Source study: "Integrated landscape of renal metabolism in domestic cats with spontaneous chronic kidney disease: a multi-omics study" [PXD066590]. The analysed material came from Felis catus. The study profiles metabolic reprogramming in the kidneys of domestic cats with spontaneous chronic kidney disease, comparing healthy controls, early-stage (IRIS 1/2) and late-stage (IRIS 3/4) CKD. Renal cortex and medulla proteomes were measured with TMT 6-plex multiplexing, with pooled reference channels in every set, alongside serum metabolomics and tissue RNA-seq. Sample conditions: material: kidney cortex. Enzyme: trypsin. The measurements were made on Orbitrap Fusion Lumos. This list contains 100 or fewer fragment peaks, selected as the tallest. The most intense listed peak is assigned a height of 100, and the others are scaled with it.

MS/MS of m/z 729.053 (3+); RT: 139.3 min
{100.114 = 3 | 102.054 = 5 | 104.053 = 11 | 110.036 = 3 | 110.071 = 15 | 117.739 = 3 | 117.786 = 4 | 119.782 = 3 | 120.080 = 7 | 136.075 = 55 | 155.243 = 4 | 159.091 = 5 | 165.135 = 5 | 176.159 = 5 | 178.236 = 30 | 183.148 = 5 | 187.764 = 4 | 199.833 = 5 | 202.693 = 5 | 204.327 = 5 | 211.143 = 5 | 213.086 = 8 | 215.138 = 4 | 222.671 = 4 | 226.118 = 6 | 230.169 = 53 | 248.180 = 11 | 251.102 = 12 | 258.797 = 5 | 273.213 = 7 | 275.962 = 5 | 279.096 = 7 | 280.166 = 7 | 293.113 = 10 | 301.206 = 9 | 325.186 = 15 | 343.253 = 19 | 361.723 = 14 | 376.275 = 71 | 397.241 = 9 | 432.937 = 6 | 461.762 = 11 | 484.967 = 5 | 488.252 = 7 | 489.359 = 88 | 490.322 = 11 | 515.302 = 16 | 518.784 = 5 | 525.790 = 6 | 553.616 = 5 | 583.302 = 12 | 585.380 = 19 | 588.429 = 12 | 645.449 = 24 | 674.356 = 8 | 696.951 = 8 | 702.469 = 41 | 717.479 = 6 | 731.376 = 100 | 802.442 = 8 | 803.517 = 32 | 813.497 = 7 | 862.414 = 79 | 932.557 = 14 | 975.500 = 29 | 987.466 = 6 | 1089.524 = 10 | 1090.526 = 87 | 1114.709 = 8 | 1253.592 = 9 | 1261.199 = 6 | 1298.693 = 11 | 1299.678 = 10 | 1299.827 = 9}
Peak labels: b5+ 731.376, y2+ 489.359, b8+ 1090.526, b6+ 862.414, y1+ 376.275, imm(Y) 136.075, tag ion 230.169, y5+ 702.469, y6+ 803.517, b7+ 975.500, y4+ 645.449, b3+ 515.302, y7+ 932.557, y3+ 588.429, internal DY-CO 251.102, imm(M) 104.053, internal YE 293.113, b1+ 301.206, b9+ 1253.592, internal DY 279.096, a1+ 273.213, imm(E) 102.054
ID: [+229.1629]-AVDTDMIDYETGGVLK[+229.1629]
Chance of being right: 99%
Elemental formula: C90[13C]8H159N19[15N]2O32S
Calculated monoisotopic mass: 2184.1390 Da
Bond coverage: 13 of 15
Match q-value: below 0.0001
Precursor neutral mass: 2184.137 Da